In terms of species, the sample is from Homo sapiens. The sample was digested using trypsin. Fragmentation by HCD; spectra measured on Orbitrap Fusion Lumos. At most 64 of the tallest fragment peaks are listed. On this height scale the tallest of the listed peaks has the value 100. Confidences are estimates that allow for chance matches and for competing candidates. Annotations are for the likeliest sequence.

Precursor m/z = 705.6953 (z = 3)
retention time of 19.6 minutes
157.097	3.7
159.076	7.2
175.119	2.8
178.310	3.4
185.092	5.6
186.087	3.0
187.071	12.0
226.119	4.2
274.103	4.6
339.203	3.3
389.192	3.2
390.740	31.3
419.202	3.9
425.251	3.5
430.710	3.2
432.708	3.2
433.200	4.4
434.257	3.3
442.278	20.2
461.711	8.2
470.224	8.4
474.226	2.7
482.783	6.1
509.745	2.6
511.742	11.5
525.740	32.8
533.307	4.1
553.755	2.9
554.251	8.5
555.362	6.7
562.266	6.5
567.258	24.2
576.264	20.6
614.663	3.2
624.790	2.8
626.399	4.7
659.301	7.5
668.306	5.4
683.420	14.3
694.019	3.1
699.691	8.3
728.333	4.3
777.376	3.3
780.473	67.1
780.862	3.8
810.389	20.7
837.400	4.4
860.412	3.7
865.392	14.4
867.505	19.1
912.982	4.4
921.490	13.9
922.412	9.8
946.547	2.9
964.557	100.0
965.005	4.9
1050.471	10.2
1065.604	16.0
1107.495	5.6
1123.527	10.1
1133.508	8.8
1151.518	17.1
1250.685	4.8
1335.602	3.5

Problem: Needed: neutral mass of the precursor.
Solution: (m/z − 1.00728) × 3 = 2114.064 Da.

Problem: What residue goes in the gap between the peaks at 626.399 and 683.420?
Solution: The step is 57.021; glycine (G) has residue mass 57.021 and matches it.

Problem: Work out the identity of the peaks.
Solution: 157.10 int. SP-CO | 159.08 a_2 | 175.12 y_1 | 185.09 int. SP | 186.09 int. GQ | 187.07 b_2 | 226.12 int. PGA | 274.10 b_3 | 339.20 int. PGAL | 390.74 y_8(2+) | 425.25 y_4-NH3 | 433.20 b_9(2+) | 434.26 y_9(2+) | 442.28 y_4 | 461.71 b_10(2+) | 482.78 y_10(2+) | 525.74 b_11(2+) | 533.31 y_11(2+) | 555.36 y_5 | 567.26 b_6-NH3 | 576.26 b_12(2+) | 614.66 y_19(3+) | 624.79 b_13(2+) | 626.40 y_6 | 659.30 b_14-H2O(2+) | 668.31 b_14(2+) | 683.42 y_7 | 699.69 precursor-H2O(3+) | 728.33 b_8 | 780.47 y_8 | 780.86 b_17(2+) | 837.40 b_18(2+) | 865.39 b_9 | 867.51 y_9 | 912.98 y_19-NH3(2+) | 921.49 y_19(2+) | 922.41 b_10 | 946.55 y_10-H2O | 964.56 y_10 | 965.01 y_20(2+) | 1050.47 b_11 | 1065.60 y_11 | 1123.53 a_12 | 1133.51 b_12-H2O | 1151.52 b_12 | 1250.69 y_13 | 1335.60 b_14

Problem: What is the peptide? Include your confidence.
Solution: DASPGRGSHGQTPSPGALPLGR
Certainty: 99%